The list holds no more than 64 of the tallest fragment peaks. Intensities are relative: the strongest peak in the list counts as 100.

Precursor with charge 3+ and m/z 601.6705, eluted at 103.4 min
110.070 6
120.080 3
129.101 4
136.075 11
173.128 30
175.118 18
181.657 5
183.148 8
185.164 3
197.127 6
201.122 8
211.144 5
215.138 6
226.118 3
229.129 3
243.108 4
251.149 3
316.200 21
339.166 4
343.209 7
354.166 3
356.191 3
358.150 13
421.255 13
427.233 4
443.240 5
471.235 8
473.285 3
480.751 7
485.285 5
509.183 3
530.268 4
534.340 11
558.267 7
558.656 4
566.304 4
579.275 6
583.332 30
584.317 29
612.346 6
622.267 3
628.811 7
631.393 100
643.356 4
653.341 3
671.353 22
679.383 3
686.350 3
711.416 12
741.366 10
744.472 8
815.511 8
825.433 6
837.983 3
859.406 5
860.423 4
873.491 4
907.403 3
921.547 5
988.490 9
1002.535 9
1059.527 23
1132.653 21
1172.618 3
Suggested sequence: TVYGHLPGYALPLFVR
Chance of being right: 99%
Modifications: none | Formula: C88H131N21O20 | Monoisotopic mass: 1801.9879 Da | Cleavages seen: 10 of 15 | Organism: Mycobacterium tuberculosis | Measured neutral mass: 1801.990 Da
Labelled peaks: 175.118 [y1], 421.255 [y3], 534.340 [y4], 631.393 [y5], 316.200 [y5++], 744.472 [y6], 815.511 [y7], 1132.653 [y10], 201.122 [b2], 558.267 [b5], 671.353 [b6], 825.433 [b8], 988.490 [b9], 1059.527 [b10], 530.268 [b10++], 1172.618 [b11], 653.341 [b6-H2O], 173.128 [a2], 643.356 [a6], 183.148 [internal-LP-CO], 211.144 [internal-LP], 251.149 [internal-HL], 358.150 [internal-YGH], 471.235 [internal-YGHL], 110.070 [Imm-H], 120.080 [Imm-F], 136.075 [Imm-Y]

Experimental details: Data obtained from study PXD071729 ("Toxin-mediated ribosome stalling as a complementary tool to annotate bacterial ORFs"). Sample organism: Mycobacterium tuberculosis H37Rv. The proteins underwent trypsin digestion. The mass spectrometer was Orbitrap Eclipse.